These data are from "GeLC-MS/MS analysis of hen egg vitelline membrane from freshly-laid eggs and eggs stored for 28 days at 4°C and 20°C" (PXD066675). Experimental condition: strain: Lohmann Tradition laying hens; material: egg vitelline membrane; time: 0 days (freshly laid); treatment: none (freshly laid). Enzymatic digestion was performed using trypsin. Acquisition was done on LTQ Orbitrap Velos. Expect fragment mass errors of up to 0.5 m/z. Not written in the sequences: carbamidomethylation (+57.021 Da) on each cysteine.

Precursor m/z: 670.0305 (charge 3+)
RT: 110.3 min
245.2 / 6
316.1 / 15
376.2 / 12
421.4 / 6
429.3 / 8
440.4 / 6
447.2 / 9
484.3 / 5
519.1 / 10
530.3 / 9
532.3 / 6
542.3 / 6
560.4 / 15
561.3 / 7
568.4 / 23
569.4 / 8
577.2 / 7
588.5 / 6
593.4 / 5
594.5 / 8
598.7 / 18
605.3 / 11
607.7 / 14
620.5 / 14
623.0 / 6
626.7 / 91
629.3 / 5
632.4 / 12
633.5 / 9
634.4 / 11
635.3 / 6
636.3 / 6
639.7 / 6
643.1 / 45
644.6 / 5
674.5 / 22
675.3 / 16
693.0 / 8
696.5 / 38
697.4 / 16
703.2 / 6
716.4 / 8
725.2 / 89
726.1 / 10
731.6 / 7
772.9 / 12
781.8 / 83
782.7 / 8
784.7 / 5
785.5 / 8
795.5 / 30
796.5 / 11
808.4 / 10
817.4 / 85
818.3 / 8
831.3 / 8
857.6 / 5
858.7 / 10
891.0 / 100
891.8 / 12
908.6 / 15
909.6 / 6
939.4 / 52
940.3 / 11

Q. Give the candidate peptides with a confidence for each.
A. MPFALTPVDKLVQFM(+15.99)VR [almost certain]

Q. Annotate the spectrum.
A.
891.0 → y15++
725.2 → y12++
817.4 → y14++
781.8 → y13++
939.4 → y16++
696.5 → y5+
795.5 → y6+
568.4 → y4+
674.5 → y11++
697.4 → y5+ M+1
908.6 → y7+
560.4 → b5+
607.7 → b11++
376.2 → b3+
796.5 → y6+ M+1
519.1 → y8++
447.2 → b4+
429.3 → b4-H2O+ or b8++
785.5 → b14-H2O++
569.4 → y4+ M+1
561.3 → b5+ M+1
421.4 → y3+
909.6 → y7+ M+1
857.6 → b8+

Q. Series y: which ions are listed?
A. y3, y4, y5, y6, y7, y8, y11, y12, y13, y14, y15 and y16.